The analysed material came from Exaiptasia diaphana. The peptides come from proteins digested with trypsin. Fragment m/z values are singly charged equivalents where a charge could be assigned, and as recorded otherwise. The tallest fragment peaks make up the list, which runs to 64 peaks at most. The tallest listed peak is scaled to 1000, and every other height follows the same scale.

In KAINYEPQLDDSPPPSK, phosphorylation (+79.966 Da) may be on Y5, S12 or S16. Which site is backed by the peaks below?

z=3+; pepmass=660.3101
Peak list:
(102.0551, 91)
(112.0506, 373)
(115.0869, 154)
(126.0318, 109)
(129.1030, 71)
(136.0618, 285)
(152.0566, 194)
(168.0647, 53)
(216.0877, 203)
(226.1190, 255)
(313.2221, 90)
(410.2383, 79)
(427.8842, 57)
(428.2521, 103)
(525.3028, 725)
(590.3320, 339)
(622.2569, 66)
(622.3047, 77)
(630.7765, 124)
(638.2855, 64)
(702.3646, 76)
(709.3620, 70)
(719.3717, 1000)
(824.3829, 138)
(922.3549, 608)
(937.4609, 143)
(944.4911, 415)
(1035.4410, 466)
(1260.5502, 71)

When tested against y4+ at 428.2521 and y5+ at 525.3028, the placement at S12 holds and the placement at S16 does not. S12, not Y5, is consistent with b6+ at 719.3717, y8+ at 922.3549 and y9+ at 1035.4410. The modified residue is S12: KAINYEPQLDDS(+79.97)PPPSK.

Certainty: secure
Assigned peaks: b6+ = 719.3717 | y5+ = 525.3028 | y8+ = 922.3549 | y9+ = 1035.4410 | b8+ = 944.4911 | b5+ = 590.3320 | PQ internal = 226.1190 | y9-H3PO4+ = 937.4609 | y8-H3PO4+ = 824.3829 | y11++ = 630.7765 | y4+ = 428.2521 | immonium E = 102.0551 | b3+ = 313.2221 | b4-NH3+ = 410.2383 | y11+ = 1260.5502 | y1-H2O+ = 129.1030 | y7-H3PO4+ = 709.3620 | y11-NH3++ = 622.2569